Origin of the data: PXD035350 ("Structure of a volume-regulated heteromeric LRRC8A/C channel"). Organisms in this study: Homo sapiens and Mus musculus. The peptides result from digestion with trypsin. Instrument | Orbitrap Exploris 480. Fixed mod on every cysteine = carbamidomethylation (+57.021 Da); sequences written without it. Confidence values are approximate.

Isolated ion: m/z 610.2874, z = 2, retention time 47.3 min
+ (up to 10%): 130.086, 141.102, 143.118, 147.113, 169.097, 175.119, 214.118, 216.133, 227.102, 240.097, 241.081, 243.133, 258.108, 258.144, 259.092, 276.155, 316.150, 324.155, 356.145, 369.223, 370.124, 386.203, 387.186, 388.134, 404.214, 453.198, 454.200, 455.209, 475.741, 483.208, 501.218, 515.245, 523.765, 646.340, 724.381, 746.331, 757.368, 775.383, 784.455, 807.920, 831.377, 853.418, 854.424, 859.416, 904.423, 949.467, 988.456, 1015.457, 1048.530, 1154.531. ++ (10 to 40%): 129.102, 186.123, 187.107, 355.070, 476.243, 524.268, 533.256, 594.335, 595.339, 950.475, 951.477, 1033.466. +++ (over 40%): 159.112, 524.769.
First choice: SVEEEIEQEK
Est. probability: 99%
Formula: C50H82N12O23
Matched intensity: 44%
Protein match: Intraflagellar transport protein 74 homolog (IFT74, Q96LB3)
Location: 203-212
Species: Homo sapiens
Neutral mass: 1218.560 Da
Labelled peaks:
* 159.112 = a2
* 187.107 = b2
* 129.102 = y1-H2O
* 1033.466 = y8
* 533.256 = y4
* 775.383 = y6
* 646.340 = y5
* 904.423 = y7
* 387.186 = y3-NH3
* 147.113 = y1
* 404.214 = y3
* 515.245 = y4-H2O
* 388.134 = internal EEE
* 386.203 = y3-H2O
* 1015.457 = y8-H2O
* 370.124 = internal EEE-H2O
* 169.097 = b2-H2O
* 258.144 = y2-H2O
* 276.155 = y2
* 130.086 = y1-NH3
* 316.150 = b3
* 757.368 = y6-H2O
* 501.218 = internal EEEI